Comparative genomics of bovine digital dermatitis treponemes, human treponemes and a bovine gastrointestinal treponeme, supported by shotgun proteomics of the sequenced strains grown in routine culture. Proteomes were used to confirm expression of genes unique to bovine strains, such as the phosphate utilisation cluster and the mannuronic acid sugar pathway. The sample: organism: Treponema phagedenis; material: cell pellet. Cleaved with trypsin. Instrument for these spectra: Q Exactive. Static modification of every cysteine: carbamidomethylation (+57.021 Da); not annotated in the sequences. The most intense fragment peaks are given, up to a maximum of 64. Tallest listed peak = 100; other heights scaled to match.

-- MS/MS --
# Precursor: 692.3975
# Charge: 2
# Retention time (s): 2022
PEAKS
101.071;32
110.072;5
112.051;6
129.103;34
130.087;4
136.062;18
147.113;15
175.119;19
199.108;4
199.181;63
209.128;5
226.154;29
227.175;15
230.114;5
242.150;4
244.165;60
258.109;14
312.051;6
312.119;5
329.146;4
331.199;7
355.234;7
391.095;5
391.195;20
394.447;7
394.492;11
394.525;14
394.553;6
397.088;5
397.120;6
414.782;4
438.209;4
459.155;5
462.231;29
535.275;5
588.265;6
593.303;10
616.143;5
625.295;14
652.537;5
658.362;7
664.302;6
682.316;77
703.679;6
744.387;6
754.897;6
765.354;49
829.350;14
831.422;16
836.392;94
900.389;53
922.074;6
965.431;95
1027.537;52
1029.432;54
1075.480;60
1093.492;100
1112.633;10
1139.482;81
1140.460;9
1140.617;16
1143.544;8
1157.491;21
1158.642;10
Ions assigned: 147.113 [y1 +K], 244.165 [y2 +P], 744.387 [y7], 831.422 [y8 +S], 1158.642 [y11 +TIL], 226.154 [b2 +KP], 1027.537 [b10], 1140.617 [b11 +I], 129.103 [y1-H2O], 130.087 [y1-NH3], 209.128 [b2-NH3], 1112.633 [a11]
ID: KPTILSESNGIPK (confident, 99%)
Modified residues: none; Elemental formula: C61H106N16O20; Theoretical neutral mass: 1382.7769 Da; Error: +2.5 ppm; From protein: HmuY protein (FUT82_15525, A0AAE6M7Y0); Protein positions: 254-266; Neutral mass: 1382.780 Da; Stretches of unproven order: K1-P2, T3-L5, E7-G10
Likely co-fragmented peptide: LIQEAM(+15.99)GYASER/2 at m/z 692.33, with 175.119 [y1], 227.175 [b2], 355.234 [b3], 391.195 [y3], 462.231 [y4], 625.295 [y5], 682.316 [y6], 829.350 [y7], 900.389 [y8], 1029.432 [y9], 1157.491 [y10]